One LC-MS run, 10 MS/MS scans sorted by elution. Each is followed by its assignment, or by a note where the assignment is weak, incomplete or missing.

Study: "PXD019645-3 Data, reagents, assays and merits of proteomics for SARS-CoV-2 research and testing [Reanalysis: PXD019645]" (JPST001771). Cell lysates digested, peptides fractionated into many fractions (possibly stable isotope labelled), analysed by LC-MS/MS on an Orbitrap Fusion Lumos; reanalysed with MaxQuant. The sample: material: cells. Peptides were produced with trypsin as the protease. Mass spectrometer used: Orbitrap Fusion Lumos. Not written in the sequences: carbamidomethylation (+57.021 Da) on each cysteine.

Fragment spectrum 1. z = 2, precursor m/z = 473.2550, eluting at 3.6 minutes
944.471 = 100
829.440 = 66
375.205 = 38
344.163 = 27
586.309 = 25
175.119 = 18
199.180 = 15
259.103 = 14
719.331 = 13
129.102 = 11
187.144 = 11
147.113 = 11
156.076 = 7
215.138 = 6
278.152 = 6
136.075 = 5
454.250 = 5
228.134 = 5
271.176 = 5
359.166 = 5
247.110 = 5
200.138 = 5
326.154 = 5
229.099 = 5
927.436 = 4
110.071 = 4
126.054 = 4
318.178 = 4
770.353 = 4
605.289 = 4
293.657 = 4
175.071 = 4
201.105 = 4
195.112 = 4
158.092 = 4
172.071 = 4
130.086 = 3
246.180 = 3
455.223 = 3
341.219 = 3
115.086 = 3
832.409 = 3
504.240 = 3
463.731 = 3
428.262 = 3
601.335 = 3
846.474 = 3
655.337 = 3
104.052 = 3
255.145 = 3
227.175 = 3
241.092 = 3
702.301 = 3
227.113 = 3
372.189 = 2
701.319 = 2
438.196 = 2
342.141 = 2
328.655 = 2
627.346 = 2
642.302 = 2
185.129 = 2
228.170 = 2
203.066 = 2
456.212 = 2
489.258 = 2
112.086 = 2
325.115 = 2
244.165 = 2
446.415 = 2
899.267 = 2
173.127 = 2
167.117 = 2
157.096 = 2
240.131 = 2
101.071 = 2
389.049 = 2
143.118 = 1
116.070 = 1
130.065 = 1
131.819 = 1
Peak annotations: 147.11 -> y_1+ +K, 318.18 -> y_3+ +GN, 504.24 -> y_5+ +GE, 605.29 -> y_6+ +T, 719.33 -> y_7+ +N, 832.41 -> y_8+ +L, 227.18 -> b_2+ +LL, 341.22 -> b_3+ +N, 129.10 -> y_1-H2O+, 130.09 -> y_1-NH3+, 701.32 -> y_7-H2O+, 702.30 -> y_7-NH3+, 199.18 -> a_2+
Top hit: LLNTGEGNK (high)

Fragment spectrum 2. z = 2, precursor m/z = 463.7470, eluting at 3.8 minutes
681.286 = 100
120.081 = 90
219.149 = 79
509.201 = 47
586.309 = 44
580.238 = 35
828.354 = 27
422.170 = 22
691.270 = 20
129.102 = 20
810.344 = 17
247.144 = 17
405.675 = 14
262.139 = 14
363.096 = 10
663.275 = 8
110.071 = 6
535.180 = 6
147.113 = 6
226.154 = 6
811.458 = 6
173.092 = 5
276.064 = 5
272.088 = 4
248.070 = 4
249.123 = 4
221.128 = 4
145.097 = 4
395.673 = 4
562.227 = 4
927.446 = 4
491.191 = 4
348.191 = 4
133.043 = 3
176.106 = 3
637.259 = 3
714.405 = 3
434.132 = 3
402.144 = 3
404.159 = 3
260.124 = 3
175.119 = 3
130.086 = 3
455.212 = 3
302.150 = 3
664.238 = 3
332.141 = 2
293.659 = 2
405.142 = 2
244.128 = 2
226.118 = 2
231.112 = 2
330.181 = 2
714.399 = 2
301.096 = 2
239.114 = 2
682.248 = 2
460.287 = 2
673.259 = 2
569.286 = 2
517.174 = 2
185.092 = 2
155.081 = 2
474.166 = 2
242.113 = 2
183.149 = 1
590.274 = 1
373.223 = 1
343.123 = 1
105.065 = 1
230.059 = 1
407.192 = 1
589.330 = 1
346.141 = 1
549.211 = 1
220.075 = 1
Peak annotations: 175.12 -> y_1+ +R, 586.31 -> y_4+ +PQW, 293.66 -> y_4++, 714.41 -> y_5+ +K, 811.46 -> y_6+ +P, 569.29 -> y_4-NH3+, 185.09 -> a_2+
Top hit: DPKPQWR (low)
Apparently also in the isolation window: VFTASCDK [z=2] - 147.11 -> y_1+, 247.14 -> b_2+, 262.14 -> y_2+, 348.19 -> b_3+, 422.17 -> y_3+, 509.20 -> y_4+, 580.24 -> y_5+, 681.29 -> y_6+, 828.35 -> y_7+

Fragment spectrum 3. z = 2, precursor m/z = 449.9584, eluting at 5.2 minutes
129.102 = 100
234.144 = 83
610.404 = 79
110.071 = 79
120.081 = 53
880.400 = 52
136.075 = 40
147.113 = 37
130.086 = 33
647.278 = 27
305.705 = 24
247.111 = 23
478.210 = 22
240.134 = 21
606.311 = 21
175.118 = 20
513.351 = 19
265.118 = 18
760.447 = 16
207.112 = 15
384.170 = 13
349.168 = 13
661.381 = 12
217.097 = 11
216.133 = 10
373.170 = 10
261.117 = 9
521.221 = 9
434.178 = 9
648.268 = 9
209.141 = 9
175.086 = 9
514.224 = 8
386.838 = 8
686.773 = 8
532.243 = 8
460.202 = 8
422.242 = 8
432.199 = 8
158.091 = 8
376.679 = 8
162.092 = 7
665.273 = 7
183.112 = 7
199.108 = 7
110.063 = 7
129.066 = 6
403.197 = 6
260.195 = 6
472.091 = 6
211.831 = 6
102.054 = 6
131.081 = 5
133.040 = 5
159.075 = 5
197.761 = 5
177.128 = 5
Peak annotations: none made
Top hit: not identified

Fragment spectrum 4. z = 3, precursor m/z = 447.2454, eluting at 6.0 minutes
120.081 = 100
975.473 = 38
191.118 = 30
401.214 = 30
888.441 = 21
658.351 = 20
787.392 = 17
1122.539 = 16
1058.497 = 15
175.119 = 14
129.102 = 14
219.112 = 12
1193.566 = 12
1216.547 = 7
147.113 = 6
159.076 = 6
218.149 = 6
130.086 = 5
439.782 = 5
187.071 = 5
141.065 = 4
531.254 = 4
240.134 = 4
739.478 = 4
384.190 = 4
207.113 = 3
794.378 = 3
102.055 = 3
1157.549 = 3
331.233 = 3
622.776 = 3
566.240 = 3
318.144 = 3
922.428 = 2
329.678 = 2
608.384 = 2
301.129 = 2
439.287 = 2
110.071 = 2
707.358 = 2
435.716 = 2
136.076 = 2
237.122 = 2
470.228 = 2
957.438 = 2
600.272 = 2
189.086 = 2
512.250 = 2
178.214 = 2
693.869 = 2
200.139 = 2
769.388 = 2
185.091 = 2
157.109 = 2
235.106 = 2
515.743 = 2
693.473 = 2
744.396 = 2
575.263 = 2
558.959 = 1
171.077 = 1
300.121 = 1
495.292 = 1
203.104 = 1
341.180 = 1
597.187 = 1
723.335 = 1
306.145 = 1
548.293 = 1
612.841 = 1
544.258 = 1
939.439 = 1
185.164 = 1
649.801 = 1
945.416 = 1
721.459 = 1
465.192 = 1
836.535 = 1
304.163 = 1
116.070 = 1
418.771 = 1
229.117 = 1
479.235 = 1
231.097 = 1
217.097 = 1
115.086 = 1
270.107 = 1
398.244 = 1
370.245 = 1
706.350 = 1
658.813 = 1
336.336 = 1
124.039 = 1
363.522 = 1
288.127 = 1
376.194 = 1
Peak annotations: none made
Top hit: unidentified

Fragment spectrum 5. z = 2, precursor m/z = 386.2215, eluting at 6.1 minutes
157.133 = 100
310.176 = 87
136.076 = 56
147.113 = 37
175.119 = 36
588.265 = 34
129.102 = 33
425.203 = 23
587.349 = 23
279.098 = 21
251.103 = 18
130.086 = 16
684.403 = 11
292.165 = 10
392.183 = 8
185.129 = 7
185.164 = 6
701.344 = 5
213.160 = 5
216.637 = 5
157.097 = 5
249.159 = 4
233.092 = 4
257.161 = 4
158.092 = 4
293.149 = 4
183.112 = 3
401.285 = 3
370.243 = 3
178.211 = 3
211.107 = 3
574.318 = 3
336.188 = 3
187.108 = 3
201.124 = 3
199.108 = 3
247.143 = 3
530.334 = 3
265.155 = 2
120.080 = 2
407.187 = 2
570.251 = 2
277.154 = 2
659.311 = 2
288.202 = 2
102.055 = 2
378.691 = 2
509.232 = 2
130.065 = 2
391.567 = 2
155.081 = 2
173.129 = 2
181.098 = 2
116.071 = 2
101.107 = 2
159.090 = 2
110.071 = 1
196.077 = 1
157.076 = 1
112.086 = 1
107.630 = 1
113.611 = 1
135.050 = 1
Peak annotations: 175.12 -> y_1+ +R, 288.20 -> y_2+ +L, 401.29 -> y_3+ +L, 530.33 -> y_4+ +E, 587.35 -> y_5+ +G, 684.40 -> y_6+ +P, 158.09 -> y_1-NH3+, 157.10 -> a_2+, 102.06 -> imm E, 112.09 -> imm R-NH3
Top hit: SPGELLR (low); alternatively SPADLIR (very low)
Another sequence also explains some of the peaks.

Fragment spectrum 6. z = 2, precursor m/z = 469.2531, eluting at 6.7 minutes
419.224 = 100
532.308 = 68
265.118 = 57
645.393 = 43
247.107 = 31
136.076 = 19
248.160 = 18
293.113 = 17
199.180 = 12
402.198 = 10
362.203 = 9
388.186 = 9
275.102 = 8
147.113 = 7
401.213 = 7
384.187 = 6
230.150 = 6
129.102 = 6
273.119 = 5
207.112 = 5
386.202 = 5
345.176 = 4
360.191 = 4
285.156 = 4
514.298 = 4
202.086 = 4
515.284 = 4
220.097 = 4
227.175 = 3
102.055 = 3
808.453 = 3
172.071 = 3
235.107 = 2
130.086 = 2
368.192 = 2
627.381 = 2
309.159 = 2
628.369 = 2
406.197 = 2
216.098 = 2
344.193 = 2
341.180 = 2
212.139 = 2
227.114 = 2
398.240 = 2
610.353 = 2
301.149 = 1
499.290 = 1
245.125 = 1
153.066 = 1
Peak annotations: none made
Top hit: no confident match

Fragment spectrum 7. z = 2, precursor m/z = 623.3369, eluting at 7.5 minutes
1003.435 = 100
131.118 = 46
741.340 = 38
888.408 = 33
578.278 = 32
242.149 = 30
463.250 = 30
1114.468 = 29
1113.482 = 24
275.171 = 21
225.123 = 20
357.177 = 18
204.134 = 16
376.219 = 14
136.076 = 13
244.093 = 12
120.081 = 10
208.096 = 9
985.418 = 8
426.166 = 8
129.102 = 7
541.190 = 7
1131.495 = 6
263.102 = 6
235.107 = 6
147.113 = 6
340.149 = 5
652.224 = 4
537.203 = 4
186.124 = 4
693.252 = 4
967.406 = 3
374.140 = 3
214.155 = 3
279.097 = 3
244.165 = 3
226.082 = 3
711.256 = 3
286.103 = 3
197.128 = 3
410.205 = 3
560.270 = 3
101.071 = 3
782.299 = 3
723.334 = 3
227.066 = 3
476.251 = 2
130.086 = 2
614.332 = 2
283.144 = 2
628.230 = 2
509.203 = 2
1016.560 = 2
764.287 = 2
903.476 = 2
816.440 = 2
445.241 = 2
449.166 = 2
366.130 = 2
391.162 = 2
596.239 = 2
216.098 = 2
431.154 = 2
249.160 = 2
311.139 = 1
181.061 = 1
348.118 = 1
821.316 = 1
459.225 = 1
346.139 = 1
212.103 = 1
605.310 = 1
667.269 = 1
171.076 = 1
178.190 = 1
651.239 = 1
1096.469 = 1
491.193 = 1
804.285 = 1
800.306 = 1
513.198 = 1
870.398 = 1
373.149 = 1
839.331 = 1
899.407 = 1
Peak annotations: 147.11 -> y_1+ +K, 244.17 -> y_2+ +P, 816.44 -> y_8+, 903.48 -> y_9+ +S, 1016.56 -> y_10+ +L, 129.10 -> y_1-H2O+, 130.09 -> y_1-NH3+, 212.10 -> b_2-H2O+, 101.07 -> a_1+, 614.33 -> parent-H2O++
Top hit: QTLSTELSAAPK (low)

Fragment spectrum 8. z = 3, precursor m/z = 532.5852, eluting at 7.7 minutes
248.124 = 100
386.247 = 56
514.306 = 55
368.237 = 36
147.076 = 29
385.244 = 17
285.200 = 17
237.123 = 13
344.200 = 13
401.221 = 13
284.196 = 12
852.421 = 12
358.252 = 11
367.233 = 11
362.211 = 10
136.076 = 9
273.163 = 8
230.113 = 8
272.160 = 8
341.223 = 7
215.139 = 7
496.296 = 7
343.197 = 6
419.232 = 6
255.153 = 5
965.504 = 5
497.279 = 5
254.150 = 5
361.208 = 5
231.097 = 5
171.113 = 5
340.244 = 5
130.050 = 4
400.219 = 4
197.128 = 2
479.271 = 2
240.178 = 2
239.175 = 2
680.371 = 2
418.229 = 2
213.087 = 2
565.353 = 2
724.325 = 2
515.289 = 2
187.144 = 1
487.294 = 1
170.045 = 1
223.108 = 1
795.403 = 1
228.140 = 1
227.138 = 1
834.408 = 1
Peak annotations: none made
Top hit: no reliable match

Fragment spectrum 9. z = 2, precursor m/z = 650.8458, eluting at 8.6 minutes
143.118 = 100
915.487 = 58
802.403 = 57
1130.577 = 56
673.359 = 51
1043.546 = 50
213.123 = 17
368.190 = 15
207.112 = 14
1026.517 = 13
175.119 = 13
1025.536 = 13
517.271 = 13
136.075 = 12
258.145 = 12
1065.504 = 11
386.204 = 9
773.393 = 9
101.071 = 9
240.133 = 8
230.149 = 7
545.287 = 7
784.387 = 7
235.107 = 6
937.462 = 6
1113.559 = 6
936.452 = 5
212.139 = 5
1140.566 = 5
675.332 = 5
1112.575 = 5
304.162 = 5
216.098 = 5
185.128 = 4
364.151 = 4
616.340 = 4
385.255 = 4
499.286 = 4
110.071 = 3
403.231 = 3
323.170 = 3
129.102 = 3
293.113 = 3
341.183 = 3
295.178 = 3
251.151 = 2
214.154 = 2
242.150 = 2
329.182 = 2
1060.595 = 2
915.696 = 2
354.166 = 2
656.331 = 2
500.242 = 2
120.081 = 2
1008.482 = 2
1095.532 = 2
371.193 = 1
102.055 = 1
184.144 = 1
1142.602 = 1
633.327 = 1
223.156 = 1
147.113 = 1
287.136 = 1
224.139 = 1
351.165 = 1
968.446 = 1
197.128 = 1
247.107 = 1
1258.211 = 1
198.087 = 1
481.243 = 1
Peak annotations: 175.12 -> y_1+ +R, 304.16 -> y_2+ +E, 673.36 -> y_6+, 802.40 -> y_7+ +E, 915.49 -> y_8+ +L, 1043.55 -> y_9+ +Q, 258.15 -> b_2+ +KE, 386.20 -> b_3+ +Q, 499.29 -> b_4+ +L, 287.14 -> y_2-NH3+, 656.33 -> y_6-NH3+, 784.39 -> y_7-H2O+, 1025.54 -> y_9-H2O+, 1026.52 -> y_9-NH3+, 240.13 -> b_2-H2O+, 368.19 -> b_3-H2O+, 341.18 -> b_6-H2O++, 230.15 -> a_2+, 214.15 -> int. QL-CO, 242.15 -> int. QL, 371.19 -> int. EQL, 101.07 -> imm Q, 102.06 -> imm E
Top hit: KEQLEAQVAER (low); alternatively KQELEAQVAER (very low)
The peaks leave doubt about the order of one residue pair.

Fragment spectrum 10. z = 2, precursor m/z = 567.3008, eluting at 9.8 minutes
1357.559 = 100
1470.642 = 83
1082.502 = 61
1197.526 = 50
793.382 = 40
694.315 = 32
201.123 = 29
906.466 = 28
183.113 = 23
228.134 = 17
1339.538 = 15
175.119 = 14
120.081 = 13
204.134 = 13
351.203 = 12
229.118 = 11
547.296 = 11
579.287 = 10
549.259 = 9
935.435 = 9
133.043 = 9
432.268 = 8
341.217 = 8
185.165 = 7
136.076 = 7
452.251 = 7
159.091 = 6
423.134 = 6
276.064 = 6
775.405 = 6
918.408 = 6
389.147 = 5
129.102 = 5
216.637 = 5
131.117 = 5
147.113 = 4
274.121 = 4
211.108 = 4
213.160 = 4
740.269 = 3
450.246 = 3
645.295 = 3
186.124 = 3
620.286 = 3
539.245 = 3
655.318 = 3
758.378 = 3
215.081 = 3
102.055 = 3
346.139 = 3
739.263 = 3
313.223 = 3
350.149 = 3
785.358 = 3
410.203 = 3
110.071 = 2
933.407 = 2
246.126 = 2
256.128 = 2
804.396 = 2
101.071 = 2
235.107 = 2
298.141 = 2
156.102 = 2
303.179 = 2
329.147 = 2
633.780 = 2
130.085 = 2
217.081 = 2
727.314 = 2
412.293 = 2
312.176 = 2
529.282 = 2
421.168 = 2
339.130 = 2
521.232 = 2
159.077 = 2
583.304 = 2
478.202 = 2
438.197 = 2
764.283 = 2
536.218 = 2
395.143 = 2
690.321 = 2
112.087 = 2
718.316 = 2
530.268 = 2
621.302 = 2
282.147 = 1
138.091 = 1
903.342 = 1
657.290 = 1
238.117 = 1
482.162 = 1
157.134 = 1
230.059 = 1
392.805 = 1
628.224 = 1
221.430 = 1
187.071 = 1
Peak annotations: none made
Top hit: unknown
Several fragments fit a peptide of similar m/z: EVLCDFCLDDTRR [z=3] - 175.12 -> y_1+, 229.12 -> b_2+, 432.27 -> y_3+, 547.30 -> y_4+, 775.41 -> y_6+, 935.44 -> y_7+, 1082.50 -> y_8+, 1197.53 -> y_9+, 1357.56 -> y_10+, 1470.64 -> y_11+